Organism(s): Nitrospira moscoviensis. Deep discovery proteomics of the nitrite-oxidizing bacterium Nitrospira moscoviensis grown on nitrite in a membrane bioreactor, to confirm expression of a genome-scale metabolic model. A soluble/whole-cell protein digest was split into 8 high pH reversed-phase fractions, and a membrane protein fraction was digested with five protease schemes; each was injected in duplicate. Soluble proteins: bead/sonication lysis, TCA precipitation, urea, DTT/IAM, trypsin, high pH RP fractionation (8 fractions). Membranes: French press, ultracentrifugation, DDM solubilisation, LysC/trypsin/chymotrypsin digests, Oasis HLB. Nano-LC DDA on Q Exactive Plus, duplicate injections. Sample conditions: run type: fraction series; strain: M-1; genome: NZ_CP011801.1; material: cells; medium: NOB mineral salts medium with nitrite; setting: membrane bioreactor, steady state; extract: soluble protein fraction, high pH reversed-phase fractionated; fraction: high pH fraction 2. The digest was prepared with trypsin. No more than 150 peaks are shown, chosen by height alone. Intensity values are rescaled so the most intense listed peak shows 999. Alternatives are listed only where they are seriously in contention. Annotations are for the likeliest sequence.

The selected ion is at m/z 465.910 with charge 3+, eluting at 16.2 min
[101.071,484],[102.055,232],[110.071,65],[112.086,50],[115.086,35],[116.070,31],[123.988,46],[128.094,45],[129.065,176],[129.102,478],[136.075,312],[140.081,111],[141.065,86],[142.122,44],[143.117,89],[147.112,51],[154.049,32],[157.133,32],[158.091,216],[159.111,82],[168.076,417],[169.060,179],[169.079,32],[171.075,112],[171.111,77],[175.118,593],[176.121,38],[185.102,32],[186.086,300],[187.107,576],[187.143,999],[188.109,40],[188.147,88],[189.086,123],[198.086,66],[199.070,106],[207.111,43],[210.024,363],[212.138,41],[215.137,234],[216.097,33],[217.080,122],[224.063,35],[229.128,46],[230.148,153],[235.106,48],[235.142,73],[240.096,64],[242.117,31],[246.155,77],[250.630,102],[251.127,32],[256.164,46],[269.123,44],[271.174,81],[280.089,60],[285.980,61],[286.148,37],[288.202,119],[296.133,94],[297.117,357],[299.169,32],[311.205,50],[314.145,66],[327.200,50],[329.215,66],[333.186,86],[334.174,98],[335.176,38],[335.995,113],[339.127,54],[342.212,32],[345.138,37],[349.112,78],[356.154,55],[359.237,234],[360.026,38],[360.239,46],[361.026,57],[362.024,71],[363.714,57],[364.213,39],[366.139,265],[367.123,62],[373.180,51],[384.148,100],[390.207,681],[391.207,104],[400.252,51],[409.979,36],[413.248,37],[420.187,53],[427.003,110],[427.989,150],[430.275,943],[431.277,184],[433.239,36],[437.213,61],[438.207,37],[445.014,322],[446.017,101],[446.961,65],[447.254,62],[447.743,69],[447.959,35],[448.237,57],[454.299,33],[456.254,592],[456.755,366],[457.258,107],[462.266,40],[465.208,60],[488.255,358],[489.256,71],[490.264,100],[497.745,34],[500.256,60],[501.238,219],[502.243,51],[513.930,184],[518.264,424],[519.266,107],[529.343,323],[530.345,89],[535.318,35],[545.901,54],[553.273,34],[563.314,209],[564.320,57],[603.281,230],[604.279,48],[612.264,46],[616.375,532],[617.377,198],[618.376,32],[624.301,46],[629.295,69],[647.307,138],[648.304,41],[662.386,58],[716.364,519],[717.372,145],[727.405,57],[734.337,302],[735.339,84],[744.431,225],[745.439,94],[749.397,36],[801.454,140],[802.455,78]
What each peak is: {"101.071": "imm. Q", "102.055": "imm. E", "112.086": "imm. R-NH3", "136.075": "imm. Y", "158.091": "y(1)-NH3", "175.118": "y(1)", "176.121": "y(1) 13C", "198.086": "internal GSA-H2O", "212.138": "b(2)-H2O", "216.097": "internal GSA", "229.128": "y(2)-NH3", "230.148": "b(2)", "246.155": "y(2)", "250.630": "y(5)-H2O++", "311.205": "b(3)-H2O", "329.215": "b(3)", "333.186": "y(3)", "334.174": "internal VAY", "335.176": "internal VAY 13C", "345.138": "internal SEQ", "373.180": "y(4)-NH3", "390.207": "y(4)", "391.207": "y(4) 13C", "400.252": "b(4)", "433.239": "internal VAYV", "462.266": "internal KVAY", "500.256": "y(5)-H2O", "501.238": "y(5)-NH3", "502.243": "y(5)-NH3 13C", "518.264": "y(5)", "519.266": "y(5) 13C", "535.318": "a(5)", "563.314": "b(5)", "564.320": "b(5) 13C", "629.295": "y(6)-H2O", "647.307": "y(6)", "648.304": "y(6) 13C", "662.386": "b(6)", "734.337": "y(7)", "735.339": "y(7) 13C"}
Top hit: TKVAYVSEQGSAR (almost certain)
PTMs: none; Formula: C59H98N18O21; Explained intensity: 27%; Bond coverage: 11 of 12; Residues whose order the peaks leave open: T1-K2